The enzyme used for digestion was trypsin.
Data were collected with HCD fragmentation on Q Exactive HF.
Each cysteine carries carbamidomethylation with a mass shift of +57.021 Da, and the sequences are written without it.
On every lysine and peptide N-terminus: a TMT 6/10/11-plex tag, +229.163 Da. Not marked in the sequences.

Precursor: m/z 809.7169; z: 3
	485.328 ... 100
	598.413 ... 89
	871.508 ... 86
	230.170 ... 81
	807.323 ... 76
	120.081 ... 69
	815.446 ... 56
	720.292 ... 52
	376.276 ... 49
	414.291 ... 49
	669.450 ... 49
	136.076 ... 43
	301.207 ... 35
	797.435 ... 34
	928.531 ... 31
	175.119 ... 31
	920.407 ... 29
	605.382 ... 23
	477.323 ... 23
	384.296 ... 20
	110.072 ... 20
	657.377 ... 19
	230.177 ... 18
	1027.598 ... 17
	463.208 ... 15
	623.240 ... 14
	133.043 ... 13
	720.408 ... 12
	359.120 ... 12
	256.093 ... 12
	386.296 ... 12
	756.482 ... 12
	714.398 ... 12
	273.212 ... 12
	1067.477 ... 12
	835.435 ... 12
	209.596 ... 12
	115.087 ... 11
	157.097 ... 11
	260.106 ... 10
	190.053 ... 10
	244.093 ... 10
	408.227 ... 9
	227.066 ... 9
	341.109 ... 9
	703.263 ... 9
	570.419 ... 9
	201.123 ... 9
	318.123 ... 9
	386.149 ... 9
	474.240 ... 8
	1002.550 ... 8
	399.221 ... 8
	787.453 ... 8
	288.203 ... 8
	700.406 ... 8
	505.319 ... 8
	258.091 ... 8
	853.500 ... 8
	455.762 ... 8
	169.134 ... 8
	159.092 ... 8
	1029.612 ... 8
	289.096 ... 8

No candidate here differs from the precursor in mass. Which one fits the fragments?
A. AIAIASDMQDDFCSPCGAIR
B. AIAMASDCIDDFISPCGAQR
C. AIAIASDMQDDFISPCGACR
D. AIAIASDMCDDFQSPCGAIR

Option C: AIAIASDMQDDFISPCGACR. Count the b and y ions that match: 12 for A, 4 for B, 15 for C and 10 for D.

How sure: 99%
Peak identities:
ion	m/z
y1	175.12
y4	463.21
y5	623.24
y6	720.29
y7	807.32
y8	920.41
y9	1067.48
b1	301.21
b2	414.29
b3	485.33
b4	598.41
b5	669.45
b6	756.48
b7	871.51
b8	1002.55
y2-NH3	318.12
y6-NH3	703.26
b7-H2O	853.50
a1	273.21
a2	386.30
a4	570.42
internal-IS	201.12
internal-QD	244.09
internal-PC	258.09
internal-MQ	260.11
internal-CGA	289.10
internal-QDD	359.12
internal-PCGA	386.15
immonium F	120.08
immonium C(cam)	133.04
whole tag	230.17